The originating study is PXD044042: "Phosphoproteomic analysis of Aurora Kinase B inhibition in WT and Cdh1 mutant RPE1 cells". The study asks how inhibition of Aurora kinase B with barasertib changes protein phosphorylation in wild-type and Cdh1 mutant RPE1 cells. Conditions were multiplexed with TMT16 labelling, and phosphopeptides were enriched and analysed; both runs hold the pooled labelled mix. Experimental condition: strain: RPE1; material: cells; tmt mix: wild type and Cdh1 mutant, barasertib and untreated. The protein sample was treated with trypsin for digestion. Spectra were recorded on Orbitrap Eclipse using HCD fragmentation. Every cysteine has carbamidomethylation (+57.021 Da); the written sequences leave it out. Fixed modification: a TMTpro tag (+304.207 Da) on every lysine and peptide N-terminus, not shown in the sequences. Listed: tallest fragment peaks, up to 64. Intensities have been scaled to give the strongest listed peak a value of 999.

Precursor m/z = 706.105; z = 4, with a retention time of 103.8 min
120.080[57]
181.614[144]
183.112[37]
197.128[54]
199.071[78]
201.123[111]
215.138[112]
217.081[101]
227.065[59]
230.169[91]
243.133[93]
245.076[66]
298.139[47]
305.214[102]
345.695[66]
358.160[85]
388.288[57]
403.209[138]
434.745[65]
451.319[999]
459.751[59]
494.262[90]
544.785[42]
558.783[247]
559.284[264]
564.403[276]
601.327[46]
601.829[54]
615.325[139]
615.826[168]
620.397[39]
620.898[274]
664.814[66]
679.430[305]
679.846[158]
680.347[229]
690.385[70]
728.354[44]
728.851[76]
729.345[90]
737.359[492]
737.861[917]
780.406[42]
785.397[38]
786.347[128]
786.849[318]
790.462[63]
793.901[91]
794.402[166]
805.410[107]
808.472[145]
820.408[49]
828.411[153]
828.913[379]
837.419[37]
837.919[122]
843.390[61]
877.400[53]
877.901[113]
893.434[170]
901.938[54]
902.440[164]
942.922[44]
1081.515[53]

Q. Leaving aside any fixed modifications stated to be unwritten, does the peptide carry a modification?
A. Yes, phosphorylation on S6.

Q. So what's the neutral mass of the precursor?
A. Taking the proton mass 1.00728 off the m/z and then multiplying by 4 gives 2820.391 Da.

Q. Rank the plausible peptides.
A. RNDDIS[+79.9663]ELEDLSELEDLK [99%]

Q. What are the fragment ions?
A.
183.11 → internal-LS-H2O
199.07 → internal-SE-H2O
201.12 → internal-LS
215.14 → internal-EL-CO
217.08 → internal-SE
227.07 → internal-ED-H2O
243.13 → internal-EL
245.08 → internal-ED
305.21 → cleaved tag
345.70 → b3²⁺
358.16 → internal-LED
403.21 → b4²⁺
451.32 → y1
459.75 → b5²⁺
494.26 → b6-H3PO4²⁺
558.78 → b7-H3PO4²⁺
559.28 → b7-H3PO4²⁺ 13C
564.40 → y2
615.33 → b8-H3PO4²⁺
615.83 → b8-H3PO4²⁺ 13C
679.43 → y3
679.85 → b9-H3PO4²⁺
680.35 → b9-H3PO4²⁺ 13C
690.39 → b3
737.36 → b10-H3PO4²⁺
786.35 → b10²⁺
790.46 → y4-H2O
793.90 → b11-H3PO4²⁺
794.40 → b11-H3PO4²⁺ 13C
805.41 → b4
808.47 → y4
837.42 → b12-H3PO4²⁺
877.40 → b12-H2O²⁺
901.94 → b13-H3PO4²⁺